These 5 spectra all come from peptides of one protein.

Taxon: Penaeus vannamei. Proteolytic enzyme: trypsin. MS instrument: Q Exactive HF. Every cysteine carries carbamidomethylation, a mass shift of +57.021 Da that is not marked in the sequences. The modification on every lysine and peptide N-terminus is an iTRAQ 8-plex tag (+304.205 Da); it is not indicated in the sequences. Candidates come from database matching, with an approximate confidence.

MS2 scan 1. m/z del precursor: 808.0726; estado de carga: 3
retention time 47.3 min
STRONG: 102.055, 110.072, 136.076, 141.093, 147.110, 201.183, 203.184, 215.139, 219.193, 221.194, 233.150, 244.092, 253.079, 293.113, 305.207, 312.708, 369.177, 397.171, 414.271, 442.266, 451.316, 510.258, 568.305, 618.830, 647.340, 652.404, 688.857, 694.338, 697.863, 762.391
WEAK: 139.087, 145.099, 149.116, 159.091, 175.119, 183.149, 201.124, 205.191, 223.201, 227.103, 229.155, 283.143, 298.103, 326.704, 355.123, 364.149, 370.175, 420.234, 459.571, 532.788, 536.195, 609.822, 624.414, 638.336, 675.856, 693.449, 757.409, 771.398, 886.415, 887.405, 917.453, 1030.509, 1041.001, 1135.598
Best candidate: HPIPEEGATGTFYEAGDILT [99%]
Peaks accounted for:
m/z 102.055: y1-H2O
m/z 110.072: imm(H)
m/z 136.076: imm(Y)
m/z 215.139: y2-H2O
m/z 227.103: internal PE
m/z 233.150: y2
m/z 244.092: internal AGD
m/z 293.113: internal YE
m/z 326.704: b3^2
m/z 364.149: internal YEA
m/z 414.271: a1
m/z 442.266: b1
m/z 532.788: b7^2
m/z 568.305: b8^2
m/z 609.822: b9-H2O^2
m/z 618.830: b9^2
m/z 624.414: a3
m/z 638.336: b10-H2O^2
m/z 647.340: b10^2
m/z 652.404: b3
m/z 688.857: b11-H2O^2
m/z 697.863: b11^2
m/z 762.391: b12-H2O^2
m/z 771.398: b12^2
m/z 917.453: b14^2
m/z 1135.598: b8

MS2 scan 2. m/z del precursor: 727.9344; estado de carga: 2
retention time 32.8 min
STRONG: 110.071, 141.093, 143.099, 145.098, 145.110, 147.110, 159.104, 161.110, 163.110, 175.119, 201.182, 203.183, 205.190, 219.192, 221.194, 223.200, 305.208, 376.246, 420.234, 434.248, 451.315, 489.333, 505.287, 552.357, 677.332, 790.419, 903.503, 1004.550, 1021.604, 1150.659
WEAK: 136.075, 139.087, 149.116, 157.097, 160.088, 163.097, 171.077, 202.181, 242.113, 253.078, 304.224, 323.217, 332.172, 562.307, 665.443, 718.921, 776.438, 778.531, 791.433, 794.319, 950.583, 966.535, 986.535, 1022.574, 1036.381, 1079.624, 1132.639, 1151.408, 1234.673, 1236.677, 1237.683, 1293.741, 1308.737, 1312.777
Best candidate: EAGDILTK [99%]
Peaks accounted for:
m/z 305.208: cleaved tag
m/z 434.248: b1
m/z 451.315: y1
m/z 505.287: b2
m/z 552.357: y2
m/z 562.307: b3
m/z 665.443: y3
m/z 677.332: b4
m/z 718.921: prec-H2O^2
m/z 778.531: y4
m/z 790.419: b5
m/z 903.503: b6
m/z 950.583: y6
m/z 986.535: b7-H2O
m/z 1004.550: b7
m/z 1021.604: y7

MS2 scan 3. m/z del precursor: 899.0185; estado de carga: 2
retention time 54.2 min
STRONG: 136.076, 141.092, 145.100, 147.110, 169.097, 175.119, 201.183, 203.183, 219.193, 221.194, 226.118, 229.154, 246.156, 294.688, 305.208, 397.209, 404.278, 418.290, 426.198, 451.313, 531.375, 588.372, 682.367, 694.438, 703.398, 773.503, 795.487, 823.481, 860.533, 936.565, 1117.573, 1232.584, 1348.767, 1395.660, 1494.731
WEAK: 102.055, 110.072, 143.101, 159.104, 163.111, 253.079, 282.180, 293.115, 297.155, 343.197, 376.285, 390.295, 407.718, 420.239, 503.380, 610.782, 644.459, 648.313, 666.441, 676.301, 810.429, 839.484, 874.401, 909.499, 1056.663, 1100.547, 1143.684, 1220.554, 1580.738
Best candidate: LILESPVSPGAAEPL [99%]
Peaks accounted for:
m/z 102.055: imm(E)
m/z 226.118: internal PGA
m/z 229.154: y2
m/z 297.155: internal PGAA
m/z 305.208: cleaved tag
m/z 390.295: a1
m/z 418.290: b1
m/z 426.198: internal PGAAE
m/z 503.380: a2
m/z 531.375: b2
m/z 644.459: b3
m/z 773.503: b4
m/z 860.533: b5
m/z 1056.663: b7
m/z 1143.684: b8

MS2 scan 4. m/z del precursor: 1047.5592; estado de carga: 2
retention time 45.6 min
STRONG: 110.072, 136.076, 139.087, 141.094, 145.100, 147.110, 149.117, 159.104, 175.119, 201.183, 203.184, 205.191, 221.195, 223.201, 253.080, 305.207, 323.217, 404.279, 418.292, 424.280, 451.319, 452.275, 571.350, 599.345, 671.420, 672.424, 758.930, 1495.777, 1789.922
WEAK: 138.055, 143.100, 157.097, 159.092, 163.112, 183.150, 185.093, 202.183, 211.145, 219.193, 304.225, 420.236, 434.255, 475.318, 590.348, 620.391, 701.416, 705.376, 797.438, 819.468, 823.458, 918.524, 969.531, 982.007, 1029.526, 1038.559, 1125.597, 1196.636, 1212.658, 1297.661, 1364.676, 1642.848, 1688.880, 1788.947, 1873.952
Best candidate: FFPTTAKDETSEL [99%]
Peaks accounted for:
m/z 424.280: a1
m/z 452.275: b1
m/z 571.350: a2
m/z 599.345: b2
m/z 701.416: b7^2
m/z 758.930: b8^2
m/z 797.438: b4
m/z 823.458: b9^2
m/z 969.531: b6
m/z 982.007: b12^2
m/z 1038.559: prec-H2O^2
m/z 1125.597: y7
m/z 1196.636: y8
m/z 1297.661: y9
m/z 1495.777: y11
m/z 1642.848: y12

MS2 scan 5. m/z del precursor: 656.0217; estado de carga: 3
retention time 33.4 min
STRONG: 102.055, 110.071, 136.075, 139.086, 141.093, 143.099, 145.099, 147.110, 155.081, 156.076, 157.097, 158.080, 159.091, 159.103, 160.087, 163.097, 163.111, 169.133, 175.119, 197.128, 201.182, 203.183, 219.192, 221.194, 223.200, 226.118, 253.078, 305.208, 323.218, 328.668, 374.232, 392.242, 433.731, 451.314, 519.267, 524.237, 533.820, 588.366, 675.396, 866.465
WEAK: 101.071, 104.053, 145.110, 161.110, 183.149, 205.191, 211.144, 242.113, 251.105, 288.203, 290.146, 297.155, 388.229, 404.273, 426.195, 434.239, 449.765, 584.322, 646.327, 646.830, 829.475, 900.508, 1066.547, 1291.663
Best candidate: SPVSPGAAEPLHMVNR [99%]
Peaks accounted for:
m/z 102.055: imm(E)
m/z 104.053: imm(M)
m/z 110.071: imm(H)
m/z 175.119: y1
m/z 226.118: internal PGA
m/z 242.113: internal SPG
m/z 297.155: internal PGAA
m/z 328.668: y5^2
m/z 388.229: y3
m/z 392.242: b1
m/z 426.195: internal PGAAE
m/z 433.731: y7^2
m/z 519.267: y4
m/z 588.366: b3
m/z 646.327: y12^2
m/z 646.830: y12^2 M+1
m/z 675.396: b4
m/z 829.475: b6
m/z 866.465: y7
m/z 900.508: b7
m/z 1066.547: y9
m/z 1291.663: y12

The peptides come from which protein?
Peptidase M13 N-terminal domain-containing protein (C7M84_011757, A0A423T0G7).

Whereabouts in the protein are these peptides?
HPIPEEGATGTFYEAGDILT (364-383), EAGDILTK (377-384), LILESPVSPGAAEPL (388-402), SPVSPGAAEPLHMVNR (392-407), FFPTTAKDETSEL (690-702).

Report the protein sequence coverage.
They cover 54 of 768 residues (7%).